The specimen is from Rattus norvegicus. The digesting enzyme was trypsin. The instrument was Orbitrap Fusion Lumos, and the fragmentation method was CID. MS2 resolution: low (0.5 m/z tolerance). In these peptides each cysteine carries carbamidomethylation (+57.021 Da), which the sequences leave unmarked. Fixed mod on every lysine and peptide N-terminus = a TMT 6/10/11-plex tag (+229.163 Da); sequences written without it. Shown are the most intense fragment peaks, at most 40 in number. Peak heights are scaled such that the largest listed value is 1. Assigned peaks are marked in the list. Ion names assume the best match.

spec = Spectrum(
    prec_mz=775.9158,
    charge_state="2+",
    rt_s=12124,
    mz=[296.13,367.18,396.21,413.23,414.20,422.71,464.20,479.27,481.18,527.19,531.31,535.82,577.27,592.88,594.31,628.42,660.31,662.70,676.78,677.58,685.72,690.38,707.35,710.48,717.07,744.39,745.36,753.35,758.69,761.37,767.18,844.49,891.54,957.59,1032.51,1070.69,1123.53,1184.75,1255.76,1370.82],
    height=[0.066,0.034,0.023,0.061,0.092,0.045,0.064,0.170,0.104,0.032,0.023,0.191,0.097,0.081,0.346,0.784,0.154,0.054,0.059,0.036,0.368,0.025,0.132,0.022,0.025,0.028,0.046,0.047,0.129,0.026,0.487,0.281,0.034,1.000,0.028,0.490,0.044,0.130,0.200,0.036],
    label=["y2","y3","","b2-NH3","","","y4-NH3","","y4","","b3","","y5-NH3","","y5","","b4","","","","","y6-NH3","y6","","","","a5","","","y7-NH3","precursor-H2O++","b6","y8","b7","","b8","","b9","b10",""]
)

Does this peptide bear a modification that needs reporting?
No, nothing to report.

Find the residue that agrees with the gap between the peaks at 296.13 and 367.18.
Difference 71.05, in line with alanine (A) (residue mass 71.04).

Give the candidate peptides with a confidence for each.
EATEIAILNANY (0.99)